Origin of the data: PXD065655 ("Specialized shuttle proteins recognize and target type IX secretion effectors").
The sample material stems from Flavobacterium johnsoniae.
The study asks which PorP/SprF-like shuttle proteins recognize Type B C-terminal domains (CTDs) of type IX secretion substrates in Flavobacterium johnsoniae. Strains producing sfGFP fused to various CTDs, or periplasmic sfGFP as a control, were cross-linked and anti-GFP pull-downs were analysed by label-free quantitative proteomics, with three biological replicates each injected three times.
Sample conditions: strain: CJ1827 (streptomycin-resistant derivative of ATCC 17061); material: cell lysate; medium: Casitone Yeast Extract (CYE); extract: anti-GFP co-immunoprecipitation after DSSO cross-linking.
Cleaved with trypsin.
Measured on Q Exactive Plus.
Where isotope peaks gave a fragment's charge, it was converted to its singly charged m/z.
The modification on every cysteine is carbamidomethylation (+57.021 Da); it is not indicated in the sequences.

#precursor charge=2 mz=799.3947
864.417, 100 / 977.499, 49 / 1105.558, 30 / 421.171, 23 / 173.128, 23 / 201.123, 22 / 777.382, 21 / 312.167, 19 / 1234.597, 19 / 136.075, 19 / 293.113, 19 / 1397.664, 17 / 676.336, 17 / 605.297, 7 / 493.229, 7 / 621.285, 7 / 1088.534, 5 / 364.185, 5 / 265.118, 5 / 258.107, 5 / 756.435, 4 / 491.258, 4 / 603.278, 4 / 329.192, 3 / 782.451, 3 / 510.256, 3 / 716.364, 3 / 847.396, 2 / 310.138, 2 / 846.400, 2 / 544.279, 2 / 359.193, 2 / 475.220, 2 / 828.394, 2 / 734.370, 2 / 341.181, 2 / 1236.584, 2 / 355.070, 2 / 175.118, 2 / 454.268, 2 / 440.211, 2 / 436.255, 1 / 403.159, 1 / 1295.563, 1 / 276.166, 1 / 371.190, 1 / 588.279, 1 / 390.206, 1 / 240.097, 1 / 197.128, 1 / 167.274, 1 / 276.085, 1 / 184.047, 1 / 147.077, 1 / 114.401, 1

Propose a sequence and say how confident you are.
TVYEQISTANTNTR
Est. probability: 0.99

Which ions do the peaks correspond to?
175.118: y1; 276.166: y2; 390.206: y3; 491.258: y4; 605.297: y5; 676.336: y6; 777.382: y7; 864.417: y8; 977.499: y9; 1105.558: y10; 1234.597: y11; 1397.664: y12; 201.123: b2; 364.185: b3; 493.229: b4; 621.285: b5; 734.370: b6; 846.400: y8-H2O; 847.396: y8-NH3; 1088.534: y10-NH3; 544.279: y10-H2O²⁺; 475.220: b4-H2O; 603.278: b5-H2O; 716.364: b6-H2O; 173.128: a2; 240.097: EQ-H2O internal; 258.107: EQ internal; 265.118: YE-CO internal; 293.113: YE internal; 371.190: EQI internal; 403.159: YEQ-H2O internal; 421.171: YEQ internal; 136.075: immonium Y